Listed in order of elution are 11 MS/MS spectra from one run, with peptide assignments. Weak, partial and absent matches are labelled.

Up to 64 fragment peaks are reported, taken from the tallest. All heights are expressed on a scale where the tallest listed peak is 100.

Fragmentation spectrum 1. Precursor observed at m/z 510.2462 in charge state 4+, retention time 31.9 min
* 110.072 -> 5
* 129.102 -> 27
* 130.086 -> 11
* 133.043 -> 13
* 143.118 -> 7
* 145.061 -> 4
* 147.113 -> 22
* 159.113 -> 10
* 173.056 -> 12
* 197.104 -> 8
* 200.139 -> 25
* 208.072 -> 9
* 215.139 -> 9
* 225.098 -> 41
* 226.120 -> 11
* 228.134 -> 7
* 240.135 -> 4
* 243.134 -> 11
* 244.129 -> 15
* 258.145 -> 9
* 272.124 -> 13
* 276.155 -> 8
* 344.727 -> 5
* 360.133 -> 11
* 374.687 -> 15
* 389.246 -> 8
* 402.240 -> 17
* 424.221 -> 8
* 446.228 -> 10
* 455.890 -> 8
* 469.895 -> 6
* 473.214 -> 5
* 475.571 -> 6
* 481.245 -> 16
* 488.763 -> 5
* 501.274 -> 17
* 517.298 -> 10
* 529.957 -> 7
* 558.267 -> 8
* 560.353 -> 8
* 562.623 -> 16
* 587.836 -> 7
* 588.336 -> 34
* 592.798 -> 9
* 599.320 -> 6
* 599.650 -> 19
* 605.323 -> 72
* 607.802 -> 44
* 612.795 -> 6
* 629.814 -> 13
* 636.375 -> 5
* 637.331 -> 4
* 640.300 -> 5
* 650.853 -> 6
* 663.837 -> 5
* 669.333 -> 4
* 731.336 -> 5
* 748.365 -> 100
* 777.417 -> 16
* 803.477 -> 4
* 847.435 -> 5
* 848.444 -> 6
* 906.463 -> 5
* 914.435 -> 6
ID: unknown
Several fragments fit a peptide of similar m/z: DGVC[+57.0215]AQIEK/2 at m/z 510.25, with 147.113 [y1], 173.056 [b2], 272.124 [b3], 276.155 [y2], 517.298 [y4], 588.336 [y5], 748.365 [y6], 847.435 [y7]

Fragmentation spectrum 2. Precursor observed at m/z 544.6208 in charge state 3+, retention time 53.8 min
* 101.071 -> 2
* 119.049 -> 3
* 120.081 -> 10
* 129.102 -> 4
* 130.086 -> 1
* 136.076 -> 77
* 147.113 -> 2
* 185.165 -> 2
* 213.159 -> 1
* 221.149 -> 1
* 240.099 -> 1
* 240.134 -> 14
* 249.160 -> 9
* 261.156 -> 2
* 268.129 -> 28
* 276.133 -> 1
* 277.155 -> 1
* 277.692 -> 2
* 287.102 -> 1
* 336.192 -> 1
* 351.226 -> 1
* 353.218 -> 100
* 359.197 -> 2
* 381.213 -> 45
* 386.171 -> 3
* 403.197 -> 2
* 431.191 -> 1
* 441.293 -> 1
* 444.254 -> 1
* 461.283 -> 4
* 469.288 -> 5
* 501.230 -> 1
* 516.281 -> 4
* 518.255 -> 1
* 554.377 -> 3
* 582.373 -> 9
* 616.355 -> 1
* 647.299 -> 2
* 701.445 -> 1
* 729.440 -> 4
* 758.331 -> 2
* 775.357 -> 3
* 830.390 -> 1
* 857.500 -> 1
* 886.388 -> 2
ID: GGRVVIFQQEQENK
Probability: 0.90
Next best: none found
Annotation: 120.081 [imm. F], 582.373 [b6], 469.288 [b5], 129.102 [y1-H2O], 729.440 [b7], 554.377 [a6], 775.357 [y6], 647.299 [y5], 261.156 [y2], 758.331 [y6-NH3], 886.388 [y7-NH3], 101.071 [imm. Q], 147.113 [y1], 857.500 [b8], 130.086 [y1-NH3], 441.293 [a5], 701.445 [a7], 518.255 [y4], 501.230 [y4-NH3]

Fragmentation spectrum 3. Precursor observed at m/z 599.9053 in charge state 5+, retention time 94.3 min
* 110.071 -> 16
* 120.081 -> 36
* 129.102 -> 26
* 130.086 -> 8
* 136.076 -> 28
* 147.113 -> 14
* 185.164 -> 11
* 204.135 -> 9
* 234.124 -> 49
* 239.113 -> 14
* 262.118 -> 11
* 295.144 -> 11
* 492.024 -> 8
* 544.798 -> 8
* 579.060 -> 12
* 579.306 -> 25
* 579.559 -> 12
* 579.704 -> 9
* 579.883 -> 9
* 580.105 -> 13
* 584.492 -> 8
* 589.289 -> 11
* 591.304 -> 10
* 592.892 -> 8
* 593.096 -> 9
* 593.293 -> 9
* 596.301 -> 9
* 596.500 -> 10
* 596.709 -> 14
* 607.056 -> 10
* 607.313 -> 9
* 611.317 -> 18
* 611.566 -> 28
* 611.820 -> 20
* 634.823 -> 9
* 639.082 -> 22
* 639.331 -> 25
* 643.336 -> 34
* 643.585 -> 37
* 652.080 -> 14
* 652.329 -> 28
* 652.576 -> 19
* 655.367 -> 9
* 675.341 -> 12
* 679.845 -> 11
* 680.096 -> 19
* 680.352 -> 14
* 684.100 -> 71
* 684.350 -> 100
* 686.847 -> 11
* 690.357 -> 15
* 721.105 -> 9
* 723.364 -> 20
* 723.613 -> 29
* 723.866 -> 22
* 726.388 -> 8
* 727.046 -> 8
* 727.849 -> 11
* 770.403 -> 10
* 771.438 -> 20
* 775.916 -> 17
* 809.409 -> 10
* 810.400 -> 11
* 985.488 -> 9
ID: THNVHVEIEQRWHQVETTPLREEK
Probability: 0.60
Next best: something unlisted 0.40
Annotation: 129.102 [y1-H2O], 771.438 [y6], 110.071 [imm. H], 239.113 [b2], 147.113 [y1], 295.144 [b5^2], 589.289 [b5], 596.500 [precursor-NH3^5], 596.301 [precursor-H2O^5], 727.046 [y17^3], 130.086 [y1-NH3]

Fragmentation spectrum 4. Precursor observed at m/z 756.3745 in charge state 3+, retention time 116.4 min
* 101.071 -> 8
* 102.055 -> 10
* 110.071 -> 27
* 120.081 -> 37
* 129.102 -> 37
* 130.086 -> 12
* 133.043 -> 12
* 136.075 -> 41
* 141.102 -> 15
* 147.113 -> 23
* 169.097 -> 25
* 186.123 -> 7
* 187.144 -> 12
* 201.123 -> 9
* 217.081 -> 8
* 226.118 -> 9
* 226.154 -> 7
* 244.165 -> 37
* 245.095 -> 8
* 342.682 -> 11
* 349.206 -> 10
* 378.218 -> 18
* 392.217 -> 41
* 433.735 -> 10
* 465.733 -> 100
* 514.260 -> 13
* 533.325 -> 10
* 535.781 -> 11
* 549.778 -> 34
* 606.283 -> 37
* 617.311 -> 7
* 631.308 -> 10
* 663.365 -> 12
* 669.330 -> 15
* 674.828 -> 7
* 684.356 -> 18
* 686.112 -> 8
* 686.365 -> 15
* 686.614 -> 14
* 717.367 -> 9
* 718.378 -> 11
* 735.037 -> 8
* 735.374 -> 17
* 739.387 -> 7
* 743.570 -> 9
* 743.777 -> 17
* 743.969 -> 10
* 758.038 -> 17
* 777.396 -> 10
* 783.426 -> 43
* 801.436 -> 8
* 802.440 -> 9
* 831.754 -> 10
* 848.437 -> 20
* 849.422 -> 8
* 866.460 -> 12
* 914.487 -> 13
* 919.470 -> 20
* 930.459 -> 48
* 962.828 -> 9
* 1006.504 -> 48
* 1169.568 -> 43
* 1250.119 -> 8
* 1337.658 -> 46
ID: HRGYLGVM[+15.9949]PAYSAAEDALTTK
Probability: 0.99
Next best: none found
Annotation: 465.733 [b8^2], 930.459 [b8], 1006.504 [y10], 1337.658 [y13], 1169.568 [y11], 783.426 [b7], 136.075 [imm. Y], 392.217 [b7^2], 129.102 [y1-H2O], 549.778 [b10^2], 110.071 [imm. H], 169.097 [PA internal], 147.113 [y1], 848.437 [y8], 919.470 [y9], 684.356 [b6], 735.374 [precursor-CH4SO^3 isotope], 669.330 [y13^2], 141.102 [PA-CO internal], 866.460 [b8-CH4SO], 130.086 [y1-NH3], 342.682 [b6^2], 777.396 [y7], 631.308 [b11^2], 349.206 [y3], 102.055 [imm. E], 533.325 [y5], 735.037 [precursor-CH4SO^3], 245.095 [M[+15.9949]P internal], 674.828 [b12^2]

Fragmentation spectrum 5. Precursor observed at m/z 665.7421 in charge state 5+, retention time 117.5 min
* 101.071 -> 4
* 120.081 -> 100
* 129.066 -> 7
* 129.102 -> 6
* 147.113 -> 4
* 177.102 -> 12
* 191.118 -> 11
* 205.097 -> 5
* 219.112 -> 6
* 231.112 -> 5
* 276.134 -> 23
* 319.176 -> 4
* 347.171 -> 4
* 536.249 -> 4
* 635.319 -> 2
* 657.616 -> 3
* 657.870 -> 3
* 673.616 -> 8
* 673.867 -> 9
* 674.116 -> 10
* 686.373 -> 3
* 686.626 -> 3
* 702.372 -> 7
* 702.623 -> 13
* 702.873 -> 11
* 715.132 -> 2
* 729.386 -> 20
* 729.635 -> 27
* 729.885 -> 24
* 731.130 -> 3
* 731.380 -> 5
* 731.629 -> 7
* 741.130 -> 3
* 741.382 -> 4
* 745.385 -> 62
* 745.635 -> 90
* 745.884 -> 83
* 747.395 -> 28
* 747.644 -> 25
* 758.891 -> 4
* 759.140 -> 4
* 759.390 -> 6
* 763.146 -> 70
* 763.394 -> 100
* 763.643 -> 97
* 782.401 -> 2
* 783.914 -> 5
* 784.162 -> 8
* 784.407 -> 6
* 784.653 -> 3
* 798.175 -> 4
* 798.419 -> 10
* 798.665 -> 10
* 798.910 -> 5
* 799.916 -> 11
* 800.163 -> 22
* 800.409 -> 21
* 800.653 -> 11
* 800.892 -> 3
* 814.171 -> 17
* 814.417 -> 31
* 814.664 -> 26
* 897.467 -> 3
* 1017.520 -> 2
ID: AGFAGDDAPRAVFPSIVGRPRHQGVMVGM[+15.9949]GQK
Probability: 0.85
Next best: something unlisted 0.15
Annotation: 120.081 [imm. F], 276.134 [b3], 129.066 [b2], 129.102 [y1-H2O], 798.910 [y14^2], 147.113 [y1], 347.171 [b4], 536.249 [y5], 101.071 [a2], 319.176 [a4], 897.467 [b26^3], 635.319 [y6], 1017.520 [b30^3]

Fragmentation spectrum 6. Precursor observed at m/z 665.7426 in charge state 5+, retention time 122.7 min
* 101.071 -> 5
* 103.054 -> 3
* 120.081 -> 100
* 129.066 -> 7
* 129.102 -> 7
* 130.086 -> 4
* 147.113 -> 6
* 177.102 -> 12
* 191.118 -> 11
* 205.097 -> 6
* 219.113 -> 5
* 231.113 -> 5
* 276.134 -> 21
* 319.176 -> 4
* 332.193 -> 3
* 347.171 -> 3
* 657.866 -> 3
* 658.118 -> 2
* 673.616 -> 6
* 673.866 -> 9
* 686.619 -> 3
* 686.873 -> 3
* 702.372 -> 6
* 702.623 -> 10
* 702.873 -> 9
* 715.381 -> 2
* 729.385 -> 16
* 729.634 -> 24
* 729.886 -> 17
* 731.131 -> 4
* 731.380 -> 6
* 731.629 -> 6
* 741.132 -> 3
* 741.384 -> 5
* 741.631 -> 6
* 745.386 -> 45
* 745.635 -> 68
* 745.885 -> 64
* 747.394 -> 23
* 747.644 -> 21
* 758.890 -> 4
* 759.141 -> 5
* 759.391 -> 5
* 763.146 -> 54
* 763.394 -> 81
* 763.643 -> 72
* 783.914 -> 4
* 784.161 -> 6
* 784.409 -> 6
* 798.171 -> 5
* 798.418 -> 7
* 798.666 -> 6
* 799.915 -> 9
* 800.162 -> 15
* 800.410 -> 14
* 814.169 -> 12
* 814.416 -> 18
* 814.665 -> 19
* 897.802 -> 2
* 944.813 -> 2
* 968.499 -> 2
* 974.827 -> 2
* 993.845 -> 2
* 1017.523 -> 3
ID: AGFAGDDAPRAVFPSIVGRPRHQGVM[+15.9949]VGMGQK
Probability: 0.40
Next best: AGFAGDDAPRAVFPSIVGRPRHQGVMVGM[+15.9949]GQK 0.20; something unlisted 0.40
Localization is not certain.
Annotation for the first candidate: 120.081 [imm. F], 276.134 [b3], 129.102 [y1-H2O], 129.066 [b2], 147.113 [y1], 101.071 [a2], 319.176 [a4], 130.086 [y1-NH3], 347.171 [b4], 332.193 [y3], 968.499 [y18-NH3^2]

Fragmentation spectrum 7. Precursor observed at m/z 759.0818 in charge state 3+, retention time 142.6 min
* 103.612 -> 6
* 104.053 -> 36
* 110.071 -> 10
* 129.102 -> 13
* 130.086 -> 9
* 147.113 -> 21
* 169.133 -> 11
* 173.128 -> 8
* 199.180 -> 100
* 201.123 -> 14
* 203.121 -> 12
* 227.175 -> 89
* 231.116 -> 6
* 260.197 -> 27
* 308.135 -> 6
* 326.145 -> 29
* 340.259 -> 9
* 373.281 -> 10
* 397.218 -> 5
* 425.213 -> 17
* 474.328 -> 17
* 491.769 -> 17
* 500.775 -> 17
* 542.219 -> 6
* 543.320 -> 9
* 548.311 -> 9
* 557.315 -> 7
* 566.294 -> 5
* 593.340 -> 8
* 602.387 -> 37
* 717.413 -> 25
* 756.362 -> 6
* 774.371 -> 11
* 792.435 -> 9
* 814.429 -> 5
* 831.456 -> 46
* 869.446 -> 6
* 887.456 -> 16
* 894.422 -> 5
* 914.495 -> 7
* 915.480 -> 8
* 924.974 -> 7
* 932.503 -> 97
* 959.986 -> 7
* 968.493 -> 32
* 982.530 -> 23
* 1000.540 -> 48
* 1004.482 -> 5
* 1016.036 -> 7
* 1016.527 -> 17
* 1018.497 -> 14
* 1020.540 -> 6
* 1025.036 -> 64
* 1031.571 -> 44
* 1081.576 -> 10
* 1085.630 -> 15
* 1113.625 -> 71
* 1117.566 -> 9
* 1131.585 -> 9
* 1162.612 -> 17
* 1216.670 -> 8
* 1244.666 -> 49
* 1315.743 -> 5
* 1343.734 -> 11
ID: ILLSSGRDASLMVTNDGATILK
Probability: 0.99
Next best: none found
Annotation: 199.180 [a2], 932.503 [y9], 227.175 [b2], 1113.625 [b11], 1025.036 [y20^2], 1244.666 [b12], 1000.540 [b10], 831.456 [y8], 1031.571 [y10], 602.387 [y6], 104.053 [imm. M], 968.493 [y19^2], 260.197 [y2], 717.413 [y7], 982.530 [b10-H2O], 147.113 [y1], 474.328 [y4], 500.775 [b10^2], 491.769 [b10-H2O^2], 1162.612 [y11], 1016.527 [y20-NH3^2], 1085.630 [a11], 201.123 [LS internal], 129.102 [y1-H2O], 203.121 [MV-CO internal], 1343.734 [b13], 1081.576 [y21^2], 373.281 [y3], 130.086 [y1-NH3], 548.311 [b11-H2O^2], 340.259 [b3], 1216.670 [a12], 173.128 [LS-CO internal], 915.480 [y9-NH3], 557.315 [b11^2], 924.974 [y18^2], 1016.036 [y20-H2O^2], 959.986 [y19-NH3^2], 914.495 [y9-H2O], 231.116 [MV internal], 814.429 [y8-NH3], 1315.743 [a13]

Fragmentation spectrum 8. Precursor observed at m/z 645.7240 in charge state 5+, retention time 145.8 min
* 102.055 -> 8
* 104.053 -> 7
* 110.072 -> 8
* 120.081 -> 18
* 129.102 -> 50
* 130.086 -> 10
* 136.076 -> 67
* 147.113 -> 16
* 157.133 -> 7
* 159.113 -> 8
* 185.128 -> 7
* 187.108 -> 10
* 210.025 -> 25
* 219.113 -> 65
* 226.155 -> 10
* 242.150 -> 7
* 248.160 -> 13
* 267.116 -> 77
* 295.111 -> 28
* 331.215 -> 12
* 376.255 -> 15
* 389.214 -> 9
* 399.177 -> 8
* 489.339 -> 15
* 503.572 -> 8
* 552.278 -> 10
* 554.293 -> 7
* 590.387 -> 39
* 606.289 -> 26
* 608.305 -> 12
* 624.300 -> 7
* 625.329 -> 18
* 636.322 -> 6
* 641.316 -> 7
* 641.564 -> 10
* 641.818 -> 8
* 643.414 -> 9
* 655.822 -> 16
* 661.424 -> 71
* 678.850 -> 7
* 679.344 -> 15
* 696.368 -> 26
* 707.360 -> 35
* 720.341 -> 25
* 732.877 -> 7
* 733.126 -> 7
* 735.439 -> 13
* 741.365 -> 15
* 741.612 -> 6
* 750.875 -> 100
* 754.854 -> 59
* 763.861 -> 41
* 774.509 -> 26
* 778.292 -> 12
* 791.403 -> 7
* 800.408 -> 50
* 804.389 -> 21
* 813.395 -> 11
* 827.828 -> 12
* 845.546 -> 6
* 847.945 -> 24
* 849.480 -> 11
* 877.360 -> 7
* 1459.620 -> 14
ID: NFHFVHRSADVESVVSGTLRSAFEYGGQK
Probability: 0.90
Next best: none found
Annotation: 750.875 [y14^2], 136.076 [imm. Y], 219.113 [AF internal], 754.854 [b13-H2O^2], 800.408 [y15^2], 129.102 [y1-H2O], 763.861 [b13^2], 707.360 [y13^2], 606.289 [b10^2], 720.341 [b12^2], 804.389 [b14-H2O^2], 120.081 [imm. F], 655.822 [b11^2], 147.113 [y1], 813.395 [b14^2], 552.278 [y5], 130.086 [y1-NH3], 187.108 [SV internal], 389.214 [y4], 110.072 [imm. H], 102.055 [imm. E], 159.113 [SV-CO internal], 399.177 [b3], 791.403 [y15-H2O^2], 678.850 [y12^2]

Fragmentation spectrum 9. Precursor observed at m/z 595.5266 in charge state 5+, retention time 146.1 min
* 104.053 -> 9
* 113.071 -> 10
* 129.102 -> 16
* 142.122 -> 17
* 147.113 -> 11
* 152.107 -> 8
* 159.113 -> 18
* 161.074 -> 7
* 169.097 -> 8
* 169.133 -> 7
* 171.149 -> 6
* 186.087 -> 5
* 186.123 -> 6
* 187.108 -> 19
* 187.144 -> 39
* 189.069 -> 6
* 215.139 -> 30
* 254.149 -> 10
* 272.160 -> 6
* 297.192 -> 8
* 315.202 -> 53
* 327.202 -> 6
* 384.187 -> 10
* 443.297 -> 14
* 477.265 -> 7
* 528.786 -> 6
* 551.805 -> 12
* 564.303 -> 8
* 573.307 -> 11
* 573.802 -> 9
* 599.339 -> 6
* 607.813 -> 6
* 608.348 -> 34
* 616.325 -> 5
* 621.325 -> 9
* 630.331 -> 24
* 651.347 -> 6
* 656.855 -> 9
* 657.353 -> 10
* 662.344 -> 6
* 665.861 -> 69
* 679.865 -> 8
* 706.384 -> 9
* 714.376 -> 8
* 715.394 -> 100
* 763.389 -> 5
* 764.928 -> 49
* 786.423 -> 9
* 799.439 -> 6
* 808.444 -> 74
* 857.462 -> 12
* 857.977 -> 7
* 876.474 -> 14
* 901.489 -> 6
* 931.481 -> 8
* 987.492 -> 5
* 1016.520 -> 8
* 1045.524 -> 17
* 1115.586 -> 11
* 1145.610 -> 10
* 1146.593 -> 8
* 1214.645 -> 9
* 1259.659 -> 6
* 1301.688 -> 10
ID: LTGMAFRVPTANVSVVDLTC[+57.0215]RLEKPAK
Probability: 0.99
Next best: none found
Annotation: 715.394 [y12^2], 808.444 [y14^2], 665.861 [y11^2], 315.202 [y3], 764.928 [y13^2], 187.144 [a2], 608.348 [y10^2], 215.139 [b2], 630.331 [b12^2], 187.108 [VS internal], 159.113 [VS-CO internal], 129.102 [y1-H2O], 876.474 [b8], 443.297 [y4], 551.805 [y9^2], 573.307 [b11^2], 147.113 [y1], 254.149 [b3-H2O], 657.353 [y11-H2O^2 isotope], 1145.610 [b11], 384.187 [PTAN internal], 706.384 [y12-H2O^2], 621.325 [b12-H2O^2], 656.855 [y11-H2O^2], 104.053 [imm. M], 169.097 [PA internal], 679.865 [b13^2], 714.376 [b14-H2O^2], 564.303 [b11-H2O^2], 297.192 [y3-H2O], 857.977 [y15^2], 477.265 [y12^3], 161.074 [GM-CO internal], 799.439 [y14-H2O^2], 1259.659 [b12], 901.489 [y24^3], 189.069 [GM internal], 272.160 [b3], 599.339 [y10-H2O^2], 528.786 [b10-H2O^2], 186.087 [AN internal]

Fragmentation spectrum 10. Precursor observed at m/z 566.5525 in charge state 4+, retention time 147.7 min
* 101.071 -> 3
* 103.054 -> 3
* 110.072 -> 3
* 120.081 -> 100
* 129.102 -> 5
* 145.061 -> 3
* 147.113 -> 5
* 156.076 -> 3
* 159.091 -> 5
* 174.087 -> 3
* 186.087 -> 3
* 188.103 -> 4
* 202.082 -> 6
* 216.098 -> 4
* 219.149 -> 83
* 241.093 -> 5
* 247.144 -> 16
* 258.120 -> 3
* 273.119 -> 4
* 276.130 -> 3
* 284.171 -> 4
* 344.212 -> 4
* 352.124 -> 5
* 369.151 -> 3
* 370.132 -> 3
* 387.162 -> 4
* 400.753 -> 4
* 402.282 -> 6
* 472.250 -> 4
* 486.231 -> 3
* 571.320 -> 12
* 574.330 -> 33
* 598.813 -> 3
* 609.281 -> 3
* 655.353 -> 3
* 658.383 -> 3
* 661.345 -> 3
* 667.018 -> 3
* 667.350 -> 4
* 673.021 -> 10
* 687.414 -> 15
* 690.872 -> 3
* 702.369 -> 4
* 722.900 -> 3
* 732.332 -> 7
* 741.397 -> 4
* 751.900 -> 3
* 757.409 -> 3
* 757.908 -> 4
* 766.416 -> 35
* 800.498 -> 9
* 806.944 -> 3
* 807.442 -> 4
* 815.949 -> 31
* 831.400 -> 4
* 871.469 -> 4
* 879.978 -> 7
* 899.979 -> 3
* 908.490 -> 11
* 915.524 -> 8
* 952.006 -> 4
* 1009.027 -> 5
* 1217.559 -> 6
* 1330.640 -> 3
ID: FVGGSGQVSERIMDLLGDRVK
Probability: 0.99
Next best: none found
Annotation: 120.081 [imm. F], 219.149 [a2], 766.416 [y13^2], 574.330 [y5], 815.949 [y14^2], 247.144 [b2], 687.414 [y6], 571.320 [y10-H2O^2], 908.490 [y16^2], 673.021 [y19^3], 800.498 [y7], 915.524 [y8], 879.978 [y15^2], 402.282 [y3], 202.082 [GGS internal], 129.102 [y1-H2O], 147.113 [y1], 1009.027 [y19^2], 400.753 [y7^2], 344.212 [y6^2], 807.442 [y14-NH3^2], 273.119 [SGQ internal], 757.908 [y13-NH3^2], 871.469 [y15-NH3^2], 472.250 [VSER internal], 952.006 [y17^2], 145.061 [GS internal], 186.087 [GQ internal], 658.383 [y11^2], 722.900 [y12^2], 757.409 [y13-H2O^2], 899.979 [y16-NH3^2], 806.944 [y14-H2O^2], 101.071 [imm. Q]

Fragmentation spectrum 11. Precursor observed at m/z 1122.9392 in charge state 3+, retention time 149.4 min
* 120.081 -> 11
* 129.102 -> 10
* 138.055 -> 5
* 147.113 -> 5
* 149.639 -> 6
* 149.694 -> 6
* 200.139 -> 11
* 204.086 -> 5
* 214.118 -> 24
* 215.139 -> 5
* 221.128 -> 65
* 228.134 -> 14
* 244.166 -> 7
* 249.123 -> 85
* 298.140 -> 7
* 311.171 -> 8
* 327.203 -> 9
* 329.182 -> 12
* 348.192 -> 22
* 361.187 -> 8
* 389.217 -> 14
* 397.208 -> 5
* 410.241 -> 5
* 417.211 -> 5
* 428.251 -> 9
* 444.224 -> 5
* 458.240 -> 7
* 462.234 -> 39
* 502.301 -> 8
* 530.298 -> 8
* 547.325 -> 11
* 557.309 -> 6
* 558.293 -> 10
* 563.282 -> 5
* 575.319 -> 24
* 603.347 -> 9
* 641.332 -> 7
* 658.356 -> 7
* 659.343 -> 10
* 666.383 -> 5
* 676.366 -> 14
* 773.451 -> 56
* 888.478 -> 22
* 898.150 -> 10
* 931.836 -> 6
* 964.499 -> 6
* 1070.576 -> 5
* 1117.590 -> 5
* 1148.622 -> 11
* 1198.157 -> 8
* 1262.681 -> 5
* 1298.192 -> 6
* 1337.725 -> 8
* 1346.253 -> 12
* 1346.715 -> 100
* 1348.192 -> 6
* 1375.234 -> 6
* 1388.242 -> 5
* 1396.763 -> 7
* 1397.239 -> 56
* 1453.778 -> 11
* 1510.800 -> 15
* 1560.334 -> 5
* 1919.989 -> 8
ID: TFVNITPAEVGVLVGKDRSSFYVNGLTLGGQK
Probability: 0.90
Next best: none found
Annotation: 249.123 [b2], 221.128 [a2], 773.451 [y8], 462.234 [b4], 214.118 [VN internal], 575.319 [b5], 348.192 [b3], 676.366 [b6], 389.217 [y4], 228.134 [NI internal], 329.182 [NIT internal], 200.139 [NI-CO internal], 547.325 [a5], 120.081 [imm. F], 558.293 [b5-NH3], 659.343 [b6-NH3], 129.102 [y1-H2O], 603.347 [y6], 327.203 [VNI internal], 428.251 [VNIT internal], 1337.725 [y26-NH3^2], 361.187 [FVN internal], 502.301 [y5], 311.171 [NIT-H2O internal], 1396.763 [y27^2], 658.356 [b6-H2O], 298.140 [PAE internal], 557.309 [b5-H2O], 1388.242 [y27-NH3^2], 215.139 [IT internal], 147.113 [y1], 397.208 [PAEV internal], 444.224 [b4-H2O]

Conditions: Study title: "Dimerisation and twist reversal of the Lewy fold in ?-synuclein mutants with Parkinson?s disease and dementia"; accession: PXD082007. The sample analysed here came from Homo sapiens. Sarkosyl-insoluble pellets dissolved in hexafluoroisopropanol, dried, reduced/alkylated in urea, digested with Lys-C then trypsin, desalted on C18/Poros R3 stage tips; label-free LC-MS/MS on Q Exactive Plus Orbitrap. Sample details: material: brain; extract: sarkosyl-insoluble fraction; clinical group: Parkinson's disease; method: label-free LC-MS/MS, Q Exactive Plus. Proteolytic enzyme: trypsin. How were the ions fragmented? By HCD.